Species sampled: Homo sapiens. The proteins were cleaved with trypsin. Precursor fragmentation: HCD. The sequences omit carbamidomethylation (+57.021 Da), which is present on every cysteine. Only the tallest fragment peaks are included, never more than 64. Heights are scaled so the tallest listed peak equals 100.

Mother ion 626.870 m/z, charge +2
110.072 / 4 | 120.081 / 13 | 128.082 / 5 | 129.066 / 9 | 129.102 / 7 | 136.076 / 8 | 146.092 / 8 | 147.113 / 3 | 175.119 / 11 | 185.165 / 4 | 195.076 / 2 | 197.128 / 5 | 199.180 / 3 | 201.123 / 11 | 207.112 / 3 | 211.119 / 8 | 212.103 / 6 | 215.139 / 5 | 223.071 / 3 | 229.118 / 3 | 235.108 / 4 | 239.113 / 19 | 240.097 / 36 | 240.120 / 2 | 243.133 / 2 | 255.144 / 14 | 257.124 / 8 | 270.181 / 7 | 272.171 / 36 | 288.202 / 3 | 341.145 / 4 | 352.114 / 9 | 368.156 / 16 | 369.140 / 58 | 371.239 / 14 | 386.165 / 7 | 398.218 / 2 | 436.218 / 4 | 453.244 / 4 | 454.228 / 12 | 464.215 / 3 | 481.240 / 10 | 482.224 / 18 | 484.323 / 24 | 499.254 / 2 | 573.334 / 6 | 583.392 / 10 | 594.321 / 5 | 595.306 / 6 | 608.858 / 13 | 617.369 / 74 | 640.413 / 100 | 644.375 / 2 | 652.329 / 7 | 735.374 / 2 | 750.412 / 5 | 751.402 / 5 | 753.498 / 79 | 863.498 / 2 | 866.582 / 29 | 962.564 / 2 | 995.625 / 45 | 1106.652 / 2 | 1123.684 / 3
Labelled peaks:
175.119 y(1)
272.171 y(2)
371.239 y(3)
484.323 y(4)
583.392 y(5)
640.413 y(6)
753.498 y(7)
866.582 y(8)
995.625 y(9)
1123.684 y(10)
257.124 b(2)
386.165 b(3)
499.254 b(4)
255.144 y(2)-NH3
1106.652 y(10)-NH3
239.113 b(2)-H2O
240.097 b(2)-NH3
368.156 b(3)-H2O
369.140 b(3)-NH3
481.240 b(4)-H2O
482.224 b(4)-NH3
594.321 b(5)-H2O
595.306 b(5)-NH3
652.329 b(6)-NH3
750.412 b(7)-H2O
751.402 b(7)-NH3
863.498 b(8)-H2O
962.564 b(9)-H2O
617.369 p-H2O++
197.128 internal VP
215.139 internal EI-CO
243.133 internal EI
270.181 internal LGV
Sequences that fit: {"QQEILGVLVPR selected as M+1": "90%"}
PTMs: none
Elemental formula: C56H98N16O16
Protein match: Telomere length regulation protein TEL2 homolog (TELO2, Q9Y4R8)
Species: Homo sapiens
Order taken from the database: none